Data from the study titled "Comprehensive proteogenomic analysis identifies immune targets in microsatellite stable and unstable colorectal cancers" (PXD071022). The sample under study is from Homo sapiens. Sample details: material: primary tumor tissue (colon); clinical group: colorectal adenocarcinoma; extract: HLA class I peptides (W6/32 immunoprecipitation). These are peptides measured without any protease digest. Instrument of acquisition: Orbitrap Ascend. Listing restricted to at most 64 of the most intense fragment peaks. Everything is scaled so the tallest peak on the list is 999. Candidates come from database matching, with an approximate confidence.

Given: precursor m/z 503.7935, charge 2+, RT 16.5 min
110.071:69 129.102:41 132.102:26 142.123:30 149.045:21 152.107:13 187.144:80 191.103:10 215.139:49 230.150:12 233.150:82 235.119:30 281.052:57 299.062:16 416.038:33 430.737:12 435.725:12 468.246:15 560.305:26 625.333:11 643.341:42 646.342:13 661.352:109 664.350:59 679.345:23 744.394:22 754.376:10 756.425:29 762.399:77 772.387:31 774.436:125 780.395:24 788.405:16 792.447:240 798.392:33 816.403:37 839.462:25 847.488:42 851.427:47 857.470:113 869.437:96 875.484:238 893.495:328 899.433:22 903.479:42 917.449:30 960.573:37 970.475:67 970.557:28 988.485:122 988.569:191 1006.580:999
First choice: LTKKSSETL (prob. 99%)
PTMs: none | Calculated mass: 1005.5706 Da | Precursor mass error: +1.8 ppm | Intensity explained: 61% | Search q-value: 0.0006 | Source protein: 2',3'-cyclic-nucleotide 3'-phosphodiesterase (CNP, P09543) | Protein's organism: Homo sapiens | Neutral mass: 1005.572 Da
Matched peaks:
ion	m/z
y1	132.10
y2	233.15
y6	664.35
y7	792.45
y8	893.50
b2	215.14
b7	774.44
b8	875.48
y6-H2O	646.34
b7-H2O	756.43
b8-H2O	857.47
a2	187.14
a8	847.49
parent	1006.58